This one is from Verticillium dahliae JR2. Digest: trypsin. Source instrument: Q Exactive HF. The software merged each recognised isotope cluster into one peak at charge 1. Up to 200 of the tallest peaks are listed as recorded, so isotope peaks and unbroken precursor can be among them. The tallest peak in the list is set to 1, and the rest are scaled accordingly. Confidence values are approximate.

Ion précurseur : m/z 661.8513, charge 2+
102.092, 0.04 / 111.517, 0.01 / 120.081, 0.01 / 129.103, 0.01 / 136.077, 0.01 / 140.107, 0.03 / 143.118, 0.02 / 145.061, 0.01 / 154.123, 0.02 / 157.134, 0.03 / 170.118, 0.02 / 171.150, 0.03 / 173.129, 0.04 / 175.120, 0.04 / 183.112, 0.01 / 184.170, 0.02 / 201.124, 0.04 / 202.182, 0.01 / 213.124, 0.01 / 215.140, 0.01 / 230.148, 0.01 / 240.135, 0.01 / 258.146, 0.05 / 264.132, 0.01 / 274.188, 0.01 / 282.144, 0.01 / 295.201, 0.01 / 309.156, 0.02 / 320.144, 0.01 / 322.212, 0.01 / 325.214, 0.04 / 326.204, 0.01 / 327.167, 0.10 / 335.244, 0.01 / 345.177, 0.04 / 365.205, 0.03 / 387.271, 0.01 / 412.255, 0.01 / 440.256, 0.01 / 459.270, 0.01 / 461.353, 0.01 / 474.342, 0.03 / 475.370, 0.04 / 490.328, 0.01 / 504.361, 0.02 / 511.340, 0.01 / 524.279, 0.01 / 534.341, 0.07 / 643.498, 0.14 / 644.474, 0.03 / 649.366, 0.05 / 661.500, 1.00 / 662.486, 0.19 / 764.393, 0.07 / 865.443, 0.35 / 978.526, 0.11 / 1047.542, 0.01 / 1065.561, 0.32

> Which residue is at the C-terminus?
R (arginine).

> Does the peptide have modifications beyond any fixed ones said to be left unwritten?
No.

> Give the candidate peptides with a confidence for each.
SGISITDDFLVR
Conf.: confident, 99%

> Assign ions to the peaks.
175.120 is y1 +R | 274.188 is y2 +V | 387.271 is y3 +L | 534.341 is y4 +F | 649.366 is y5 +D | 764.393 is y6 +D | 865.443 is y7 +T | 978.526 is y8 +I | 1065.561 is y9 +S | 145.061 is b2 +SG | 258.146 is b3 +I | 345.177 is b4 +S | 1047.542 is y9-H2O | 524.279 is y9-H2O(2+) | 240.135 is b3-H2O | 327.167 is b4-H2O | 440.256 is b5-H2O | 230.148 is a3 | 173.129 is internal-IS-CO | 183.112 is internal-IS-H2O | 201.124 is internal-IS | 215.140 is internal-IT | 120.081 is imm(F)

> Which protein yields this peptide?
Alpha-aminoadipate reductase (BJF96_g502, A0AA45ARC2), residues 975 to 986 (not unique: other genes encoding it, 1).

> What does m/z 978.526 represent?
What appears at m/z 978.526 is y8, namely the last 8 residues (ITDDFLVR), charge 1+.